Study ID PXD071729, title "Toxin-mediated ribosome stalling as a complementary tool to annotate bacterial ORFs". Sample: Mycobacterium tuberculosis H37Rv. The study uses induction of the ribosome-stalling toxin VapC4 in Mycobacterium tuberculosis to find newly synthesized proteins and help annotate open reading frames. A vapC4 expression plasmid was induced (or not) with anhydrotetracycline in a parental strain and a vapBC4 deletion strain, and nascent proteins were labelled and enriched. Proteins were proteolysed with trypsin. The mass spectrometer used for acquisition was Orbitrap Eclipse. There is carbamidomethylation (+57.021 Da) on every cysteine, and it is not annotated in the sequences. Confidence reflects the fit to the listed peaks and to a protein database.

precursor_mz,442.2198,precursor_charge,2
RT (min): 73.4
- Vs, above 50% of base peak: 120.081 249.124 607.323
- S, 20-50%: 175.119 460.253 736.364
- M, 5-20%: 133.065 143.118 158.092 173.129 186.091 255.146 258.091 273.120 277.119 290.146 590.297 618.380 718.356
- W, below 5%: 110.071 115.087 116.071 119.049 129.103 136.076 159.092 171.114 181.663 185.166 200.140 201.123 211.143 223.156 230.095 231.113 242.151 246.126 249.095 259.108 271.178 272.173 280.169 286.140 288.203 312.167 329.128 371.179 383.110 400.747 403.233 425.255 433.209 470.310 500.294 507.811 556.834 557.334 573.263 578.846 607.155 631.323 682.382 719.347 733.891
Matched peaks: y1 +R = 175.119 | y2 +D = 290.146 | y3 +I = 403.233 | y4 +G = 460.253 | y5 +F = 607.323 | y6 +E = 736.364 | b2 +FE = 277.119 | y1-NH3 = 158.092 | y2-NH3 = 273.120 | y5-NH3 = 590.297 | y6-H2O = 718.356 | b2-H2O = 259.108 | a2 = 249.124 | int. GI-CO = 143.118 | int. GI = 171.114 | int. GID = 286.140 | int. FGID = 433.209 | imm F = 120.081
Rank 1: FEFGIDR (99%)
PTMs: none; Calculated monoisotopic mass: 882.4236 Da; Mass error: +1.7 ppm; Bond coverage: 6 of 6; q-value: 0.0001; Source protein: Phosphoribosylaminoimidazole-succinocarboxamide synthase (purC, P9WHN1); Residues: 199-205; Taxon: Mycobacterium tuberculosis; Precursor neutral mass: 882.425 Da; Order not shown by the fragments: none